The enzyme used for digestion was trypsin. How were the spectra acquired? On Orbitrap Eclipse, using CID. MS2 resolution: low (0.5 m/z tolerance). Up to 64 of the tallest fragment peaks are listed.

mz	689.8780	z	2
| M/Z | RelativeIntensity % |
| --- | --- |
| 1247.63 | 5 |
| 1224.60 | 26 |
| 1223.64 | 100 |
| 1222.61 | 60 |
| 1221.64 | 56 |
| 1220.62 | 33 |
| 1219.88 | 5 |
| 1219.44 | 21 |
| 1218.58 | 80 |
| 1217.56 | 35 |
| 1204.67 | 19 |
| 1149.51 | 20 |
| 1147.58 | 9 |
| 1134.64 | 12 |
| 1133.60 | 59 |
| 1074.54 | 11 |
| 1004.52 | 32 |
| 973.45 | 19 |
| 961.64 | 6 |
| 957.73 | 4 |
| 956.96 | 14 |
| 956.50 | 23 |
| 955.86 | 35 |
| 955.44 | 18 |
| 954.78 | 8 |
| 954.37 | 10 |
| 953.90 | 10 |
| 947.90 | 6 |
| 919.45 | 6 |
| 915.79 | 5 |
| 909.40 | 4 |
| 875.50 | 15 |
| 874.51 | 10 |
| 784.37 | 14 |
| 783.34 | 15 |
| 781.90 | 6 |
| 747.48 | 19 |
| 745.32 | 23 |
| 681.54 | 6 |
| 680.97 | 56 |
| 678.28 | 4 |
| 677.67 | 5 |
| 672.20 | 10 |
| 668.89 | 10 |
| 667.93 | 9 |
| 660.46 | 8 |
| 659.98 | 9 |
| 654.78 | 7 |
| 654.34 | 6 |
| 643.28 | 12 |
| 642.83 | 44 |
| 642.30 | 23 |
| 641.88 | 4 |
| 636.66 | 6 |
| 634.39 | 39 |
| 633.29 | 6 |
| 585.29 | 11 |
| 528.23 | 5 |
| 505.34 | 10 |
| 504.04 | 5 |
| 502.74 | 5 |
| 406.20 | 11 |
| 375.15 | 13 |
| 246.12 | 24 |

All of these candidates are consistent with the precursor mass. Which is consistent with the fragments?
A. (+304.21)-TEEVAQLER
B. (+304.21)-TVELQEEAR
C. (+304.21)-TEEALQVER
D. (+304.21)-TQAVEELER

Choice B ((+304.21)-TVELQEEAR). Count of matched b and y ions: 3 for A, 14 for B, 3 for C and 3 for D.

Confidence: 99%
Identified fragments:
mz,ion
246.12,y(2)+
375.15,y(3)+
406.20,b(1)+
505.34,b(2)+
634.39,b(3)+
680.97,parent-H2O++
745.32,y(6)+
747.48,b(4)+
874.51,y(7)+
875.50,b(5)+
955.44,y(8)-H2O+
956.50,y(8)-NH3+
973.45,y(8)+
1004.52,b(6)+
1133.60,b(7)+
1134.64,b(7)+ isotope
1204.67,b(8)+